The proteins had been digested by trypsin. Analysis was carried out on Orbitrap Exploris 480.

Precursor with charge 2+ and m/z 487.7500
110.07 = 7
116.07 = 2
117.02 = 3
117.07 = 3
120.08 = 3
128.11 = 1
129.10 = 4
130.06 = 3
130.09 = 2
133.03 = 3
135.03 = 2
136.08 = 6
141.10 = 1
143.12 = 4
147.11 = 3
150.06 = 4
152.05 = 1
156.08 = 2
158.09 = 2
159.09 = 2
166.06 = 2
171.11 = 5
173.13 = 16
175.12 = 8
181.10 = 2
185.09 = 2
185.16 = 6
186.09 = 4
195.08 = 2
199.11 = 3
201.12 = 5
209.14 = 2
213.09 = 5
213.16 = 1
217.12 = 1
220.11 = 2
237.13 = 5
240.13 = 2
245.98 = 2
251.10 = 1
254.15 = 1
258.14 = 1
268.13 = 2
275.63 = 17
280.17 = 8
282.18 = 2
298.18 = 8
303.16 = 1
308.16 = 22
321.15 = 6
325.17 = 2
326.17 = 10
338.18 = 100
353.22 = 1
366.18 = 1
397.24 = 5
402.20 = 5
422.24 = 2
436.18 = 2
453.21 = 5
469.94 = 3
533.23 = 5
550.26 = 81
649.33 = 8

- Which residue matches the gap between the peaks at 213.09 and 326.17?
  Observed 113.08, residue mass 113.08, matched to leucine or isoleucine (L/I).

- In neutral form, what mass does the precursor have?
  (m/z − 1.00728) × 2 = 973.485 Da.

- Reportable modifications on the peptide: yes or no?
  Yes, the peptide has cyclisation to pyroglutamate on the N-terminus.

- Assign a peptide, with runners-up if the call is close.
  1. [Gln->pyro-Glu]-QTIVPDYR, probability 99%

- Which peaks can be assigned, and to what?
  immonium Y at 136.08 | y(1)-NH3+ at 158.09 | y(1)+ at 175.12 | a(2)+ at 185.09 | int IV-CO at 185.16 | b(2)-H2O+ at 195.08 | b(2)+ at 213.09 | int IV at 213.16 | y(4)++ at 275.63 | a(3)+ at 298.18 | b(3)-H2O+ at 308.16 | y(2)-NH3+ at 321.15 | y(5)++ at 325.17 | b(3)+ at 326.17 | y(2)+ at 338.18 | y(3)-NH3+ at 436.18 | y(3)+ at 453.21 | y(4)-NH3+ at 533.23 | y(4)+ at 550.26 | y(5)+ at 649.33